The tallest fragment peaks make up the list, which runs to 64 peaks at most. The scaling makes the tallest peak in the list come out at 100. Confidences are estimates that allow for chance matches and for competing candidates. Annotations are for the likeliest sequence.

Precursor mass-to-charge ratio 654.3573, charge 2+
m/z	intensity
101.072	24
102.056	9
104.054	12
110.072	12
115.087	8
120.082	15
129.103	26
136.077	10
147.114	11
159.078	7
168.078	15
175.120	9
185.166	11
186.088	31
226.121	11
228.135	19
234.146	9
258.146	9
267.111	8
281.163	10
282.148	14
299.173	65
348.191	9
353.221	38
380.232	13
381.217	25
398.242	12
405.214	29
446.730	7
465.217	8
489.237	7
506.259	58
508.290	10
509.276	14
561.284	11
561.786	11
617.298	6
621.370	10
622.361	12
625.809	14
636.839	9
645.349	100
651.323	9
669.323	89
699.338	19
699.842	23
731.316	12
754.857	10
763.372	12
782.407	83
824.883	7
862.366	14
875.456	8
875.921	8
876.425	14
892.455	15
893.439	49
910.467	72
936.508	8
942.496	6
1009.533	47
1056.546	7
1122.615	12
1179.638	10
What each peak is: 101.07 = a1 | 129.10 = y1-H2O | 136.08 = immonium Y | 147.11 = y1 | 159.08 = internal TG | 168.08 = b2-H2O | 186.09 = b2 | 228.14 = internal VQ | 234.15 = y2 | 281.16 = b3-H2O | 282.15 = b3-NH3 | 299.17 = b3 | 348.19 = y3 | 380.23 = b4-H2O | 381.22 = b4-NH3 | 398.24 = b4 | 405.21 = y4 | 446.73 = y8-H2O^2 | 489.24 = y5-NH3 | 506.26 = y5 | 508.29 = b5-H2O | 509.28 = b5-NH3 | 621.37 = b6-H2O | 622.36 = b6-NH3 | 645.35 = p-H2O^2 | 669.32 = y6 | 782.41 = y7 | 892.46 = y8-H2O | 893.44 = y8-NH3 | 910.47 = y8 | 1009.53 = y9 | 1056.55 = b10-H2O | 1122.62 = y10 | 1179.64 = y11
Interpretation: QGLVQLYTGNSK
ID confidence: confident, 99%
Calculated monoisotopic mass: 1306.6881 Da
Bond coverage: 11 of 11
From protein: Cob(I)alamin adenosyltransferase (DEACI_1896, A0A8S0WFP7)
Protein's organism: Acididesulfobacillus acetoxydans
Stretches of unproven order: none

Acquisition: Organism(s): Acididesulfobacillus acetoxydans. The sample: strain: DSM 29876; material: cells; medium: anoxic basal medium with glycerol and yeast extract; time: mid-exponential phase; treatment: sulfate as electron acceptor (20 mM sulfate). Proteins were proteolysed with trypsin. The peptide ions were fragmented by HCD; the mass spectrometer was Orbitrap Exploris 480.